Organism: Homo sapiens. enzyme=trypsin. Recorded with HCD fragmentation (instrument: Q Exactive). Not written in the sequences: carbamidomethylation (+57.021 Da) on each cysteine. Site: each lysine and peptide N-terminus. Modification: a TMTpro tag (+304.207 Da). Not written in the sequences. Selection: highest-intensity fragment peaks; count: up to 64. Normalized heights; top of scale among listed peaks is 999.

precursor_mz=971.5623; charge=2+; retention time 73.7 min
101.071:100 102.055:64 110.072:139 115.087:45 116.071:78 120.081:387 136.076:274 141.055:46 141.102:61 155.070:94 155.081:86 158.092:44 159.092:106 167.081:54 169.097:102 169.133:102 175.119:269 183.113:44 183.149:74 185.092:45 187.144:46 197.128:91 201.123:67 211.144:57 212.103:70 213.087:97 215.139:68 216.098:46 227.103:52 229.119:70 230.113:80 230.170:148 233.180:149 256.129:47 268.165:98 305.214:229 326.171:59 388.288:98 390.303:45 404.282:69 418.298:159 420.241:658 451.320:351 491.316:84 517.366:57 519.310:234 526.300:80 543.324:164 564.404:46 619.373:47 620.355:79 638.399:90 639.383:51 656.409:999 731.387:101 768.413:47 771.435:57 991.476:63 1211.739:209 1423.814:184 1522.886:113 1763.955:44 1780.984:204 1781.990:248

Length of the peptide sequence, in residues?
The peptide is 15 residues long.

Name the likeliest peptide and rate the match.
DVPDLTLIDLPGITR
Confidence: 99%
Also possible: none

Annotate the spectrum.
y6 656.41, b1 420.24, y1 175.12, b2 519.31, cleaved tag 305.21, y11 1211.74, y13 1423.81, y5 543.32, y14 1522.89, internal VP-CO 169.13, b4 731.39, internal LPG 268.17, internal PD 213.09, internal VP 197.13, y6-H2O 638.40, internal PG 155.08, a2 491.32, y5-NH3 526.30, internal LP-CO 183.15, internal DL 229.12, internal LT 215.14, internal DL-CO 201.12, internal PDL 326.17, internal LP 211.14, y7 771.44, y6-NH3 639.38, internal LT-CO 187.14, internal PD-CO 185.09, y1-NH3 158.09

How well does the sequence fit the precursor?
The error is -0.4 ppm, given a calculated m/z of 971.5626.